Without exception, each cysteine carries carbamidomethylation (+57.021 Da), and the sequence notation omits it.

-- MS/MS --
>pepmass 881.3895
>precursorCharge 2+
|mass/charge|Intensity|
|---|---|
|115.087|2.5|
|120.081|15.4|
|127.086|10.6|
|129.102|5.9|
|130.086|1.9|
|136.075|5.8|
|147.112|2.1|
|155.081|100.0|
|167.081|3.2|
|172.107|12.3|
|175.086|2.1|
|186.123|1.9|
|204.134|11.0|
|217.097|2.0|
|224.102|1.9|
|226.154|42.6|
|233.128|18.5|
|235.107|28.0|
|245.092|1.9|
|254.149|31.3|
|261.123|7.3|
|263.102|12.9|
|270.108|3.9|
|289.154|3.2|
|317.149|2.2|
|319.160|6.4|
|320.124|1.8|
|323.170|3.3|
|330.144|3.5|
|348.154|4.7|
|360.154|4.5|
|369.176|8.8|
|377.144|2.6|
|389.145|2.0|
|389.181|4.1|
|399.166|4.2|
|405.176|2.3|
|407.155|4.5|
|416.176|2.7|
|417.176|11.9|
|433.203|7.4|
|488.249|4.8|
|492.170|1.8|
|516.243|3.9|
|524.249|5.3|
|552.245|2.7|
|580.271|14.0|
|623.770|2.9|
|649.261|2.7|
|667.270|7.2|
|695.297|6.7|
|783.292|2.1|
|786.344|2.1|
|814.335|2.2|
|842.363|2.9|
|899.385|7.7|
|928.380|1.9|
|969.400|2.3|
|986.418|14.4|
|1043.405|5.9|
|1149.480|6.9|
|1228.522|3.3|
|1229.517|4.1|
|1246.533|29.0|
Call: DFPGVPYSGFDFNDGK (confident)
Explained intensity: 54% | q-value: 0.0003
What each peak is:
F immonium	120.081
y1-H2O	129.102
y1-NH3	130.086
Y immonium	136.075
y1	147.112
y2-H2O	186.123
y2	204.134
a2	235.107
b2-H2O	245.092
PGV internal	254.149
b2	263.102
y3	319.160
GFD internal	320.124
PYS-H2O internal	330.144
PYS internal	348.154
b3	360.154
DFN internal	377.144
a4	389.181
b4-H2O	399.166
PYSG internal	405.176
SGFD internal	407.155
y4-NH3	416.176
b4	417.176
y4	433.203
a5	488.249
DFND internal	492.170
b5	516.243
PYSGF internal	552.245
y5	580.271
y11^2+	623.770
PYSGFD internal	667.270
y6	695.297
y7	842.363
y8	899.385
y9-NH3	969.400
y9	986.418
y10	1149.480
y11-H2O	1228.522
y11-NH3	1229.517
y11	1246.533

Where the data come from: The sample under study is from Rattus norvegicus. Protease for the digest: trypsin.